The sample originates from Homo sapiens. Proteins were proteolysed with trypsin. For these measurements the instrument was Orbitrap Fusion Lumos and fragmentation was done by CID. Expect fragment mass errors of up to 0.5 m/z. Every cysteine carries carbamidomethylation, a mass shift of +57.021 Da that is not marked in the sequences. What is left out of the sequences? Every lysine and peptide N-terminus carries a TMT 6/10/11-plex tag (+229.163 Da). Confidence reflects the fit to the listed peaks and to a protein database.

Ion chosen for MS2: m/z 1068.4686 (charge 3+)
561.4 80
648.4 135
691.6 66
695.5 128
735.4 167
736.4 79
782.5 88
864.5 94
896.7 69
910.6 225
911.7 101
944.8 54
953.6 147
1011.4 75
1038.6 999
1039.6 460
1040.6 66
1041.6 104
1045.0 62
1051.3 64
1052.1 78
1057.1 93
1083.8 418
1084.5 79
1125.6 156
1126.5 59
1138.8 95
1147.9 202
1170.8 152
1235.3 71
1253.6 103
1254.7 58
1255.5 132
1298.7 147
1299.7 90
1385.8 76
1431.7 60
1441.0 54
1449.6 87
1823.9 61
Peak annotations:
561.4 → y6
648.4 → y7
691.6 → y13²⁺
695.5 → b4
735.4 → y8
736.4 → y8 13C
782.5 → b5
864.5 → y9
896.7 → y17²⁺
910.6 → b6
911.7 → b6 13C
953.6 → y18²⁺
1011.4 → y10
1038.6 → b7
1039.6 → b7 13C
1083.8 → y20²⁺
1125.6 → y11
1126.5 → y11 13C
1138.8 → y21-H2O²⁺
1147.9 → y21²⁺
1170.8 → b18²⁺
1235.3 → b19²⁺
1253.6 → y12
1254.7 → y12 13C
1255.5 → y23²⁺
1298.7 → b9
1299.7 → b9 13C
What it could be:
1. QSSYSQQPYNN[Ammonia-loss]QGQQQNM[Oxidation]ESSGSQGGR, probability 30%
2. QSSYSQQPYN[Ammonia-loss]NQGQQQNM[Oxidation]ESSGSQGGR, probability 25%
3. QSSYSQQPYNNQGQ[Ammonia-loss]QQNM[Oxidation]ESSGSQGGR, probability 5%
4. QSSYSQQPYNNQ[Ammonia-loss]GQQQNM[Oxidation]ESSGSQGGR, probability 5%
The peaks do not settle the modification site.
Observed mass: 3202.384 Da